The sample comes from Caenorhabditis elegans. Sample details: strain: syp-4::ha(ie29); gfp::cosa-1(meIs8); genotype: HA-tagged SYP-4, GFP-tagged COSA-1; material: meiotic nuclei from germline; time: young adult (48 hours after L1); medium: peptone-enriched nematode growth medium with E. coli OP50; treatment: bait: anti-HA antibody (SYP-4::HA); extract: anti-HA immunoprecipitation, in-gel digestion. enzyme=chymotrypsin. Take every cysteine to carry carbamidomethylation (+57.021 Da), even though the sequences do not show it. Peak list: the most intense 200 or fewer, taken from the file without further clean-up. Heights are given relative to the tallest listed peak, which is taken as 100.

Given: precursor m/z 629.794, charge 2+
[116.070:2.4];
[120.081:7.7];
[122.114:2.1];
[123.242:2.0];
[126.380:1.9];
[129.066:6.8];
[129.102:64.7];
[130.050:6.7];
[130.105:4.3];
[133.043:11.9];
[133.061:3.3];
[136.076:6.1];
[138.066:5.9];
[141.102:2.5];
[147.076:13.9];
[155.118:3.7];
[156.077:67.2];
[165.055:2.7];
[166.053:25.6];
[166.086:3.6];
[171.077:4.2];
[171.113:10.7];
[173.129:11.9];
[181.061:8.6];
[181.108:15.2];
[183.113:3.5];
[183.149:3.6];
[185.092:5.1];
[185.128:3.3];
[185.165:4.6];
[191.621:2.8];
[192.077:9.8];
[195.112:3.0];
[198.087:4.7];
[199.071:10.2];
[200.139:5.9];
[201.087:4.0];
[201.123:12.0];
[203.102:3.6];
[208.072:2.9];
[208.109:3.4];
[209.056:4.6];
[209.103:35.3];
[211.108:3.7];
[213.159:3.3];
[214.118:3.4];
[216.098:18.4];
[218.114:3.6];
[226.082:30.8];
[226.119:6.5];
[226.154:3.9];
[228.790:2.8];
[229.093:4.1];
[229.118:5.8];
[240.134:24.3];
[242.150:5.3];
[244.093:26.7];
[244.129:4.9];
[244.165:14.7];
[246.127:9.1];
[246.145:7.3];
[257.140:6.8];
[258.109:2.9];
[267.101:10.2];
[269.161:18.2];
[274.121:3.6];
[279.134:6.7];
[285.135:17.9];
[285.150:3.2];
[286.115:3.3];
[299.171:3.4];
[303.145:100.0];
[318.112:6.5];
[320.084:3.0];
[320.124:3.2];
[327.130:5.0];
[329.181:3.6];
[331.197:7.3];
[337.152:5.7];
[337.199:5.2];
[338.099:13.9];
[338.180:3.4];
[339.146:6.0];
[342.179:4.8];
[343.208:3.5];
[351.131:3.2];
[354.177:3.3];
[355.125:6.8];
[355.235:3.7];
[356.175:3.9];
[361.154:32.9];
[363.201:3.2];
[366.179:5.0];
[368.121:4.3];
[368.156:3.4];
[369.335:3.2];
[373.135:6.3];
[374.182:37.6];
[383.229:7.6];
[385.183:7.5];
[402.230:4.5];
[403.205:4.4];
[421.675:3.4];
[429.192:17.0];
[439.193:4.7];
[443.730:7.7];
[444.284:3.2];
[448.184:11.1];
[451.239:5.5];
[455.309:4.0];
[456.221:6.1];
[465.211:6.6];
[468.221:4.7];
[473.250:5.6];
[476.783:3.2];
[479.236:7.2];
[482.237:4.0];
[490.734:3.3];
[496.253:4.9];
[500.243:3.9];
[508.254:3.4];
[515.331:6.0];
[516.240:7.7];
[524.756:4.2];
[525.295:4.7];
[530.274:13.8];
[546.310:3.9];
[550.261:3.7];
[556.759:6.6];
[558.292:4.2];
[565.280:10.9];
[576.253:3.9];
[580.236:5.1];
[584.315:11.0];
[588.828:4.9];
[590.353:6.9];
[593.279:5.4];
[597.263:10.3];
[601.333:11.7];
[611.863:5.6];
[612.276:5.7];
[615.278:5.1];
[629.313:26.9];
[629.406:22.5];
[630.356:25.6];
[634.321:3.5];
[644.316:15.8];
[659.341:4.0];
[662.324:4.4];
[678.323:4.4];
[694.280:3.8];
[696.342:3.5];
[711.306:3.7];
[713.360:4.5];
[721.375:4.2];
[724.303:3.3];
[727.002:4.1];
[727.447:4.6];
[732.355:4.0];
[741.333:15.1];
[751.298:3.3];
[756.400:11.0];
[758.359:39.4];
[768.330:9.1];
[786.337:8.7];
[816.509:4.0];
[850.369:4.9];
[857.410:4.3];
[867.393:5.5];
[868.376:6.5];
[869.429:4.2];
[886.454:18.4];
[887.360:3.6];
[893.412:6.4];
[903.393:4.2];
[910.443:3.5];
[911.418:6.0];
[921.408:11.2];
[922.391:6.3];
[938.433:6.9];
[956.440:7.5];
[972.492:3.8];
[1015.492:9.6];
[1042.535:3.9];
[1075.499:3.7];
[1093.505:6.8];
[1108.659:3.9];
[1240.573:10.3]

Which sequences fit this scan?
{"ENEKNNGVAHF": "almost certain"}

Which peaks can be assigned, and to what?
imm F at 120.08, y1 at 166.09, a2 at 216.10, b2-H2O at 226.08, b2 at 244.09, y2-H2O at 285.14, internal NNG at 286.12, y2 at 303.15, internal NGVA at 342.18, b3-H2O at 355.13, y3-H2O at 356.18, b3 at 373.14, y3 at 374.18, internal NNGV at 385.18, y8^2+ at 443.73, y4 at 473.25, y9^2+ at 508.25, y5 at 530.27, y10-NH3^2+ at 556.76, b5-H2O at 597.26, b5 at 615.28, y6 at 644.32, b6-H2O at 711.31, y7-NH3 at 741.33, y7 at 758.36, b7-H2O at 768.33, b7 at 786.34, b8-H2O at 867.39, b8-NH3 at 868.38, y8-NH3 at 869.43, y8 at 886.45, b9-H2O at 938.43, b9 at 956.44, y9 at 1015.49, b10-H2O at 1075.50, b10 at 1093.51

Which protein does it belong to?
Cytochrome b-c1 complex subunit 1, mitochondrial (ucr-1, P98080), residues 72 to 82.

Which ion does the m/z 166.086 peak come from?
The peak at m/z 166.086 belongs to y1, i.e. the last residue (F), charge 1+.

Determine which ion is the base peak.
mz=303.145; ion=y2; description=the last 2 residues (HF), charge 1+

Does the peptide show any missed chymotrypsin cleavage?
Zero missed sites.